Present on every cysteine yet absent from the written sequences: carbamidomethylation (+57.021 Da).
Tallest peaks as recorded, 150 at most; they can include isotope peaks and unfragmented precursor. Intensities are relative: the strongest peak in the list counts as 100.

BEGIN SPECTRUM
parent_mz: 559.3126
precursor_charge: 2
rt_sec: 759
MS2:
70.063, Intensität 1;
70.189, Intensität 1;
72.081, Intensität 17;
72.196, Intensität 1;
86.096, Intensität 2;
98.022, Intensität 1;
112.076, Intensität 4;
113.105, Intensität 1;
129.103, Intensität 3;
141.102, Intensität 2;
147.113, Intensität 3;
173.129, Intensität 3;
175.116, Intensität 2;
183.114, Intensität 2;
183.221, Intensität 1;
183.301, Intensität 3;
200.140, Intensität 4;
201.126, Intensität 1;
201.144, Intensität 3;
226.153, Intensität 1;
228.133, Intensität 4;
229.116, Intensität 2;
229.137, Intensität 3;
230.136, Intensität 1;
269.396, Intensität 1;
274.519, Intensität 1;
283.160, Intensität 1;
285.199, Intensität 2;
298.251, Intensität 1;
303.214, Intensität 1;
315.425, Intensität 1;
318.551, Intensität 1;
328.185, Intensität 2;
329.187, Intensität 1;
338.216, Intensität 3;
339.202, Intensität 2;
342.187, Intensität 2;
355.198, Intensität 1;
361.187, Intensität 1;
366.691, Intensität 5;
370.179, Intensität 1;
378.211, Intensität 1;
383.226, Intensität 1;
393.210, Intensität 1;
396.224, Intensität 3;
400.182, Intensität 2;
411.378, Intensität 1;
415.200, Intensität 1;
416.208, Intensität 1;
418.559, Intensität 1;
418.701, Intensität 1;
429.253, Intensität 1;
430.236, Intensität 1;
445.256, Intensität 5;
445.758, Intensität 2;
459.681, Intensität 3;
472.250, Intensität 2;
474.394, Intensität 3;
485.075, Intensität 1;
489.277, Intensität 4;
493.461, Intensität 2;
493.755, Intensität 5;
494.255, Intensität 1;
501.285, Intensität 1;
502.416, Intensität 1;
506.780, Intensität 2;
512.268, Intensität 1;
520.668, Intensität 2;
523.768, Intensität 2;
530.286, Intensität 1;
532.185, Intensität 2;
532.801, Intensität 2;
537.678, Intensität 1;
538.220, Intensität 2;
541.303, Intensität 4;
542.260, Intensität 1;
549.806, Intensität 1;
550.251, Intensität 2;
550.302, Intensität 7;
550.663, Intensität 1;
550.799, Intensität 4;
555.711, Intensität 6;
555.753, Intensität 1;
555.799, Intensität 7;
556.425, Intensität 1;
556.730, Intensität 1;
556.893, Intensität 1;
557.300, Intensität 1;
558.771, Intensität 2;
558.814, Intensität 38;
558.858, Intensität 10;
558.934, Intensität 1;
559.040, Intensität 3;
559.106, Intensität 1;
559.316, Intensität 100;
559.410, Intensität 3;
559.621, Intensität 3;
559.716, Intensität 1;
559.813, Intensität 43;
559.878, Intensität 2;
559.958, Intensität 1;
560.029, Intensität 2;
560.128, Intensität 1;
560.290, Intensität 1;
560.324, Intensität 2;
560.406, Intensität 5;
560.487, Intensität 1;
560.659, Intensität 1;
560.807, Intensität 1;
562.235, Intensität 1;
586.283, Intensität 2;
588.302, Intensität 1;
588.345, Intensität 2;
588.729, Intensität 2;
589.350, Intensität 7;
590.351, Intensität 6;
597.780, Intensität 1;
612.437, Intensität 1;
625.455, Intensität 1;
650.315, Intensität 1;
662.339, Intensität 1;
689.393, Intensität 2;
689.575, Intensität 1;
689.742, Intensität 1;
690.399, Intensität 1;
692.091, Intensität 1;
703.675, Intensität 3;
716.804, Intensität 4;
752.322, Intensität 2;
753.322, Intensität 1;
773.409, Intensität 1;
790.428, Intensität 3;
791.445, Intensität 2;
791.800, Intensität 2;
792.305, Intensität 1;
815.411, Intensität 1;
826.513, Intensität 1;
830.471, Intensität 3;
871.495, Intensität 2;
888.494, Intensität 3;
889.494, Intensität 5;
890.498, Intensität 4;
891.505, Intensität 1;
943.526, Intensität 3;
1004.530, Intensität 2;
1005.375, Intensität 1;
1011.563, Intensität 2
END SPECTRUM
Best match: LDVTTVADRK [99%]
Monoisotopic mass: 1116.6139 Da
Share of listed intensity explained: 40%
Observed mass: 1116.611 Da
Interpreted peaks: [(147.113, "y1"), (303.214, "y2"), (489.277, "y4"), (588.345, "y5"), (689.393, "y6"), (790.428, "y7"), (889.494, "y8"), (445.256, "y8(2+)"), (1004.530, "y9"), (229.116, "b2"), (328.185, "b3"), (530.286, "b5"), (815.411, "b8"), (129.103, "y1-H2O"), (285.199, "y2-H2O"), (472.250, "y4-NH3"), (773.409, "y7-NH3"), (871.495, "y8-H2O"), (493.755, "y9-H2O(2+)"), (512.268, "b5-H2O"), (201.126, "a2"), (550.302, "p-H2O(2+)"), (559.316, "p(2+)"), (72.081, "immonium V"), (86.096, "immonium L/I"), (329.187, "b3+i"), (445.758, "y8(2+)+i"), (494.255, "y9-H2O(2+)+i"), (550.799, "p-H2O(2+)+i"), (690.399, "y6+i"), (890.498, "y8+i"), (891.505, "y8+2i")]

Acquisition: The enzyme used for digestion was trypsin. Which fragmentation method? CID.